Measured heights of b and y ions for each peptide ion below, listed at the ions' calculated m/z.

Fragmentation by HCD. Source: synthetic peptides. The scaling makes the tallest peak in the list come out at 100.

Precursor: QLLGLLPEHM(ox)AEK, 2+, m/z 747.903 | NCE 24
• (147.113,4) <y(1)>
• (242.150,25) <b(2)>
• (276.155,2) <y(2)>
• (347.193,3) <y(3)>
• (355.234,20) <b(3)>
• (412.255,11) <b(4)>
• (429.195,2) <y(7)++>
• (485.737,3) <y(8)++>
• (494.228,4) <y(4)>
• (525.340,19) <b(5)>
• (542.279,1) <y(9)++>
• (570.790,5) <y(10)++>
• (627.332,22) <y(11)++>
• (631.287,6) <y(5)>
• (638.424,18) <b(6)>
• (674.850,2) <b(12)++>
• (683.874,4) <y(12)++>
• (760.329,2) <y(6)>
• (857.382,100) <y(7)>
• (864.519,1) <b(8)>
• (970.466,31) <y(8)>
• (1083.550,7) <y(9)>
• (1140.572,28) <y(10)>
• (1148.613,1) <b(10)>
• (1219.650,1) <b(11)>
• (1253.656,21) <y(11)>
• (1348.693,1) <b(12)>
• (1366.740,1) <y(12)>

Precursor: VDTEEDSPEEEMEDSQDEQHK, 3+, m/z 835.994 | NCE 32
• (147.113,22) <y(1)>
• (215.103,35) <b(2)>
• (284.172,70) <y(2)>
• (412.230,35) <y(3)>
• (436.199,17) <y(7)++>
• (541.273,54) <y(4)>
• (656.300,50) <y(5)>
• (784.358,13) <y(6)>
• (865.844,27) <y(14)++>
• (871.390,100) <y(7)>
• (986.417,70) <y(8)>
• (1115.460,60) <y(9)>
• (1391.516,23) <b(12)>

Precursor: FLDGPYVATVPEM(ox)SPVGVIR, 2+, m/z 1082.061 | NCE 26
• (175.119,3) <y(1)>
• (288.203,3) <y(2)>
• (444.293,1) <y(4)>
• (640.414,3) <y(6)>
• (693.324,5) <b(6)>
• (727.446,1) <y(7)>
• (792.393,18) <b(7)>
• (863.430,10) <b(8)>
• (865.961,4) <y(16)++>
• (894.472,4) <y(17)++>
• (951.985,3) <y(18)++>
• (964.477,7) <b(9)>
• (1003.524,1) <y(9)>
• (1063.546,26) <b(10)>
• (1100.577,100) <y(10)>
• (1199.645,11) <y(11)>
• (1300.693,18) <y(12)>
• (1371.730,27) <y(13)>
• (1470.798,5) <y(14)>

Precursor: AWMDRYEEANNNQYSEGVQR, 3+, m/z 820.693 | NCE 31
• (175.119,19) <y(1)>
• (258.124,35) <b(2)>
• (303.178,21) <y(2)>
• (389.164,1) <b(3)>
• (402.246,6) <y(3)>
• (459.267,45) <y(4)>
• (504.191,1) <b(4)>
• (541.224,3) <b(8)++>
• (588.310,26) <y(5)>
• (633.764,2) <b(10)++>
• (660.292,8) <b(5)>
• (675.342,100) <y(6)>
• (690.786,6) <b(11)++>
• (747.807,6) <b(12)++>
• (811.836,7) <b(13)++>
• (823.356,6) <b(6)>
• (838.405,92) <y(7)>
• (952.398,20) <b(7)>
• (966.464,24) <y(8)>
• (978.943,3) <y(16)++>
• (1036.457,3) <y(17)++>
• (1080.507,15) <y(9)>
• (1081.441,34) <b(8)>
• (1101.977,12) <y(18)++>
• (1152.478,23) <b(9)>
• (1194.550,9) <y(10)>
• (1266.521,18) <b(10)>
• (1308.593,3) <y(11)>
• (1379.630,2) <y(12)>
• (1380.564,8) <b(11)>
• (1494.607,6) <b(12)>
• (1622.665,2) <b(13)>

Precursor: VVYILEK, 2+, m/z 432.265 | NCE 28
• (147.113,6) <y(1)>
• (199.144,31) <b(2)>
• (276.155,14) <y(2)>
• (333.197,3) <y(5)++>
• (362.207,2) <b(3)>
• (382.731,1) <y(6)++>
• (389.239,30) <y(3)>
• (475.292,1) <b(4)>
• (502.324,12) <y(4)>
• (588.376,1) <b(5)>
• (665.387,100) <y(5)>
• (764.455,19) <y(6)>

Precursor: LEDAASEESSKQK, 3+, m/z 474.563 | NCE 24
• (147.113,2) <y(1)>
• (243.134,24) <b(2)>
• (275.171,1) <y(2)>
• (289.169,1) <y(5)++>
• (353.690,1) <y(6)++>
• (358.161,5) <b(3)>
• (403.266,1) <y(3)>
• (418.211,1) <y(7)++>
• (429.198,1) <b(4)>
• (461.727,6) <y(8)++>
• (490.298,1) <y(4)>
• (497.246,12) <y(9)++>
• (500.235,1) <b(5)>
• (532.765,13) <y(10)++>
• (577.330,4) <y(5)>
• (590.278,100) <y(11)++>
• (654.799,48) <y(12)++>
• (706.373,3) <y(6)>
• (835.416,2) <y(7)>
• (922.448,5) <y(8)>
• (993.485,2) <y(9)>

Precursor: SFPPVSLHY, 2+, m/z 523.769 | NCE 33
• (182.081,7) <y(1)>
• (235.108,7) <b(2)>
• (319.140,13) <y(2)>
• (358.192,23) <y(6)++>
• (406.719,100) <y(7)++>
• (432.224,2) <y(3)>
• (519.256,7) <y(4)>
• (618.325,6) <y(5)>
• (715.377,37) <y(6)>
• (812.430,35) <y(7)>

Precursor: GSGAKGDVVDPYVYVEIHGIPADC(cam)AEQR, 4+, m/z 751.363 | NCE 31
• (145.061,1) <b(2)>
• (175.119,6) <y(1)>
• (303.178,9) <y(2)>
• (401.214,5) <b(5)>
• (432.220,1) <y(3)>
• (443.717,5) <b(10)++>
• (473.706,31) <y(8)++>
• (492.243,16) <b(11)++>
• (503.257,5) <y(4)>
• (573.263,11) <b(7)>
• (573.775,2) <b(12)++>
• (623.309,2) <b(13)++>
• (627.288,17) <y(11)++>
• (663.288,18) <y(5)>
• (672.331,41) <b(8)>
• (683.830,5) <y(12)++>
• (706.342,9) <y(18)+++>
• (742.379,8) <b(22)+++>
• (748.352,5) <y(13)++>
• (771.400,20) <b(9)>
• (778.315,14) <y(6)>
• (797.886,12) <y(14)++>
• (849.352,9) <y(7)>
• (879.417,38) <y(15)++>
• (886.427,61) <b(10)>
• (928.952,22) <y(16)++>
• (946.405,100) <y(8)>
• (972.479,5) <b(19)++>
• (1010.483,10) <y(17)++>
• (1029.021,5) <b(20)++>
• (1059.010,15) <y(18)++>
• (1116.510,33) <y(10)>
• (1116.523,33) <y(19)++>
• (1146.543,13) <b(12)>
• (1245.611,2) <b(13)>
• (1253.569,20) <y(11)>
• (1366.653,4) <y(12)>

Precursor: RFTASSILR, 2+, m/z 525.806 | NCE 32
• (175.119,100) <y(1)>
• (288.203,4) <y(2)>
• (304.177,3) <b(2)>
• (325.666,1) <b(6)++>
• (382.208,1) <b(7)++>
• (401.287,2) <y(3)>
• (405.224,2) <b(3)>
• (438.751,2) <b(8)++>
• (476.262,3) <b(4)>
• (488.319,3) <y(4)>
• (563.294,4) <b(5)>
• (575.351,6) <y(5)>
• (646.388,11) <y(6)>
• (650.326,27) <b(6)>
• (747.436,27) <y(7)>
• (763.410,47) <b(7)>
• (876.494,39) <b(8)>
• (894.504,42) <y(8)>

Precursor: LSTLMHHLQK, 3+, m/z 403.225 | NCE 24
• (147.113,10) <y(1)>
• (201.123,12) <b(2)>
• (263.161,1) <y(4)++>
• (275.171,4) <y(2)>
• (302.171,1) <b(3)>
• (331.690,4) <y(5)++>
• (388.255,3) <y(3)>
• (397.211,11) <y(6)++>
• (453.753,14) <y(7)++>
• (504.276,46) <y(8)++>
• (525.314,9) <y(4)>
• (547.792,100) <y(9)++>
• (662.373,13) <y(5)>
• (793.414,15) <y(6)>
• (820.413,3) <b(7)>
• (906.498,5) <y(7)>

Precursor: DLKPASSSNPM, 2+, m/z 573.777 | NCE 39
• (150.058,2) <y(1)>
• (229.118,2) <b(2)>
• (247.111,100) <y(2)>
• (306.671,1) <b(6)++>
• (357.213,1) <b(3)>
• (361.154,1) <y(3)>
• (454.266,1) <b(4)>
• (525.303,3) <b(5)>
• (612.335,2) <b(6)>
• (699.367,2) <b(7)>
• (786.399,2) <b(8)>
• (790.340,1) <y(8)>
• (900.442,5) <b(9)>
• (918.435,1) <y(9)>

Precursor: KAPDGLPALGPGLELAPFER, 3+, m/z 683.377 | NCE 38
• (175.119,54) <y(1)>
• (226.119,30) <y(3)++>
• (274.645,25) <y(4)++>
• (297.192,15) <b(3)>
• (451.230,14) <y(3)>
• (548.283,100) <y(4)>
• (619.320,81) <y(5)>
• (732.404,73) <y(6)>
• (750.414,15) <b(8)>
• (861.446,60) <y(7)>
• (974.531,13) <y(8)>
• (1031.552,25) <y(9)>
• (1074.594,13) <b(12)>
• (1128.605,19) <y(10)>
• (1185.626,19) <y(11)>

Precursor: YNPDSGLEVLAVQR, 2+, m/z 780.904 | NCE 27
• (175.119,3) <y(1)>
• (278.114,18) <b(2)>
• (303.178,6) <y(2)>
• (375.166,1) <b(3)>
• (402.246,6) <y(3)>
• (473.283,14) <y(4)>
• (490.193,1) <b(4)>
• (536.311,1) <y(10)++>
• (577.225,1) <b(5)>
• (586.367,15) <y(5)>
• (634.247,1) <b(6)>
• (642.351,100) <y(12)++>
• (685.436,13) <y(6)>
• (699.373,4) <y(13)++>
• (747.331,2) <b(7)>
• (814.478,19) <y(7)>
• (876.373,1) <b(8)>
• (927.562,5) <y(8)>
• (975.442,1) <b(9)>
• (984.584,10) <y(9)>
• (1071.616,11) <y(10)>
• (1088.526,1) <b(10)>
• (1159.563,1) <b(11)>
• (1186.643,5) <y(11)>
• (1258.631,1) <b(12)>
• (1283.695,23) <y(12)>
• (1397.738,1) <y(13)>